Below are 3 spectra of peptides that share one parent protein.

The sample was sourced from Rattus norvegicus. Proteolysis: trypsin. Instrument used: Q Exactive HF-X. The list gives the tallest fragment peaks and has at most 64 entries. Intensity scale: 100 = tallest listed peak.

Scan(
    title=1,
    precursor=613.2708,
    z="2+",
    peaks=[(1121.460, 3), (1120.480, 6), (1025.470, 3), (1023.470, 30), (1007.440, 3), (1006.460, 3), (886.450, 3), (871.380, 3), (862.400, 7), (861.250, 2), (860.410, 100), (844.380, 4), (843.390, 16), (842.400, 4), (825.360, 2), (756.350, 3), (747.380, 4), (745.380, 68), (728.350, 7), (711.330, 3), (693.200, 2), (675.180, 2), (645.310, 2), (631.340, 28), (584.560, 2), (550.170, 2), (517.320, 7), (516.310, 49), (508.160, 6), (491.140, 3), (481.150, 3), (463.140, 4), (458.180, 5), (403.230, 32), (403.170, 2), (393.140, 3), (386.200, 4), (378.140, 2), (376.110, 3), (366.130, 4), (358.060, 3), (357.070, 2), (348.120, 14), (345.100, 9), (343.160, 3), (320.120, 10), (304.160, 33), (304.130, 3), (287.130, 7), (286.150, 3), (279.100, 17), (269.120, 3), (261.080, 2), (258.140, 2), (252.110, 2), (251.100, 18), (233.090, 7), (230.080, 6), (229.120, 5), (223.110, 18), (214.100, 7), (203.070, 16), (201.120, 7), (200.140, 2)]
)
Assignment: DSYDNDLVER (99%)
Matched peaks: b2 203.070, internal DL 229.120, internal SY-18 233.090, internal SY 251.100, y2-18 286.150, y2-17 287.130, y2 304.160, internal NDL 343.160, b3-18 348.120, b3 366.130, y3-17 386.200, internal YDN 393.140, y3 403.230, b4-18 463.140, b4 481.150, y4 516.310, y5 631.340, b6-17 693.200, y6-17 728.350, y6 745.380, y7-18 842.400, y7-17 843.390, y7 860.410, y8-17 1006.460, y8 1023.470

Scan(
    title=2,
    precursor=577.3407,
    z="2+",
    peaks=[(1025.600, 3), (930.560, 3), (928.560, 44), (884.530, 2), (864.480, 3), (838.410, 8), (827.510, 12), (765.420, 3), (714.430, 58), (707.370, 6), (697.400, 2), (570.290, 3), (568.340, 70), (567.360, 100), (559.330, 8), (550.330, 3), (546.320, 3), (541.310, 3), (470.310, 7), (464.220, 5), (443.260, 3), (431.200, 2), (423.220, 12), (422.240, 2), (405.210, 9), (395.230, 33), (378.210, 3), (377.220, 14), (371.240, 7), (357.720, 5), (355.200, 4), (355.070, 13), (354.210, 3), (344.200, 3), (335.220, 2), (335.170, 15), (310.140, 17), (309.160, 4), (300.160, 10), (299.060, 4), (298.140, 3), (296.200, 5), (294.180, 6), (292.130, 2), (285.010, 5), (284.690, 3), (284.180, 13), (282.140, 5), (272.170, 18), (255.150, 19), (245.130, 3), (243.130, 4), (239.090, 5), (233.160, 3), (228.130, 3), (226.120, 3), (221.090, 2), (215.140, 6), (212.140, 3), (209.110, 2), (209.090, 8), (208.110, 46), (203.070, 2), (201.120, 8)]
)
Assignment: QPTIFPVVPR (99%)
Matched peaks: b2-18 208.110, b2-17 209.090, internal TI 215.140, b2 226.120, internal FP 245.130, y2-17 255.150, y2 272.170, y5^2 284.180, b3-18 309.160, b3-17 310.140, y3-17 354.210, y6^2 357.720, y3 371.240, b4-18 422.240, b4-17 423.220, y4 470.310, y5-17 550.330, y5 567.360, p-18^2 568.340, b5-17 570.290, y6-17 697.400, y6 714.430, b7-18 765.420, y7 827.510, y8 928.560, y9 1025.600

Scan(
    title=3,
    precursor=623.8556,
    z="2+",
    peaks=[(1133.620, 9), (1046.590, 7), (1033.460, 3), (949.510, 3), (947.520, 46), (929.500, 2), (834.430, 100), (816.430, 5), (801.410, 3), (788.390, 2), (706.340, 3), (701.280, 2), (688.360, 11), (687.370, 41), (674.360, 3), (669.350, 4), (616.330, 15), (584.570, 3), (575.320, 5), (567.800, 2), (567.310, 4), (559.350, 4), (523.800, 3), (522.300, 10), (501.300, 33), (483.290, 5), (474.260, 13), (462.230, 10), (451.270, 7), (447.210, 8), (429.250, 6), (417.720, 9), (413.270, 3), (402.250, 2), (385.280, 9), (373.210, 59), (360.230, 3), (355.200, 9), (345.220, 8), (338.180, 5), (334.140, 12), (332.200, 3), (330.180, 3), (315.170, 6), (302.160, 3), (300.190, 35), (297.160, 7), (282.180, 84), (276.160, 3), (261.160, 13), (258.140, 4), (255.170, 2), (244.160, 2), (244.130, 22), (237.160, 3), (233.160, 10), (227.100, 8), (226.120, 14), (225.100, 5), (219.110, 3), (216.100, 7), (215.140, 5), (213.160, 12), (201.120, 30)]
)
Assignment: LSVIFADKPEK (99%)
Matched peaks: b2 201.120, internal VI 213.160, internal PE 227.100, internal DK 244.130, y2-18 258.140, internal IF 261.160, y2 276.160, b3-18 282.180, b3 300.190, internal FAD 334.140, y3-18 355.200, internal VIF 360.230, y3 373.210, a4 385.280, b4 413.270, y7^2 417.720, b8-17^2 429.250, y8^2 474.260, y4-18 483.290, y4 501.300, y9^2 523.800, y10^2 567.310, y5 616.330, y6-18 669.350, y6 687.370, y7-18 816.430, y7 834.430, y8-18 929.500, y8 947.520, y9 1046.590, y10 1133.620

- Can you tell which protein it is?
  Long-chain-fatty-acid--CoA ligase 1 (Acsl1, P18163).

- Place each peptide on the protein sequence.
  LSVIFADKPEK (196-206), DSYDNDLVER (229-238), QPTIFPVVPR (360-369).

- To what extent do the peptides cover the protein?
  Coverage by residue: 31 of 699 (4%).